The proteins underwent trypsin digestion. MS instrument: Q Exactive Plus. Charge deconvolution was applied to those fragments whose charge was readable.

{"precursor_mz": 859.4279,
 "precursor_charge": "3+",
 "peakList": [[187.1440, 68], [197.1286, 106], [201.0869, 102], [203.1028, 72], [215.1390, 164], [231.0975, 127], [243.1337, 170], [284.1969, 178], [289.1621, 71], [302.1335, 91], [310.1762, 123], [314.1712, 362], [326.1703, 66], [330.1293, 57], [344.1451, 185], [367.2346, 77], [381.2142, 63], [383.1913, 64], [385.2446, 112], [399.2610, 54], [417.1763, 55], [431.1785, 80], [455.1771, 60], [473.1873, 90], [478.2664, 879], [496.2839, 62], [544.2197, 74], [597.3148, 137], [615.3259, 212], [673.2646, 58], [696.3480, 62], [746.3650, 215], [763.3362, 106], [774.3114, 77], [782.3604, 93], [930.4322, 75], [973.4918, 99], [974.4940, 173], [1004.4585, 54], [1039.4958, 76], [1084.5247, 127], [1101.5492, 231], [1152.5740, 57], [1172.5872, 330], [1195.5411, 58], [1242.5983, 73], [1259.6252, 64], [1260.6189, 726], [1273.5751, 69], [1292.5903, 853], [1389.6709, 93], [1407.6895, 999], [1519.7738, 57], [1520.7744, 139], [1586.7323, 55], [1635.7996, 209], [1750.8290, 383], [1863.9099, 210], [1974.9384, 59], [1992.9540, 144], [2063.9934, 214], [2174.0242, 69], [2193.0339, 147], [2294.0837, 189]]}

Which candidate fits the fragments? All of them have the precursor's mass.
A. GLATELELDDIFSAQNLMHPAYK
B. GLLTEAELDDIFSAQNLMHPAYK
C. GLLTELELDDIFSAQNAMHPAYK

Answer B: GLLTEAELDDIFSAQNLMHPAYK.

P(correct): 99%
Ion assignments: 284.1969 = b3; 302.1335 = internal TEA; 310.1762 = y2; 314.1712 = internal AEL; 330.1293 = internal EAE; 344.1451 = internal LDD; 367.2346 = b4-H2O; 381.2142 = y3; 385.2446 = b4; 431.1785 = internal TEAE; 473.1873 = internal ELDD; 478.2664 = y4; 615.3259 = y5; 746.3650 = y6; 973.4918 = y8; 1039.4958 = b10-H2O; 1084.5247 = y9-NH3; 1101.5492 = y9; 1152.5740 = b11-H2O; 1172.5872 = y10; 1242.5983 = y11-NH3; 1259.6252 = y11; 1389.6709 = y12-NH3; 1519.7738 = y13; 1974.9384 = y17-NH3; 2174.0242 = y19-H2O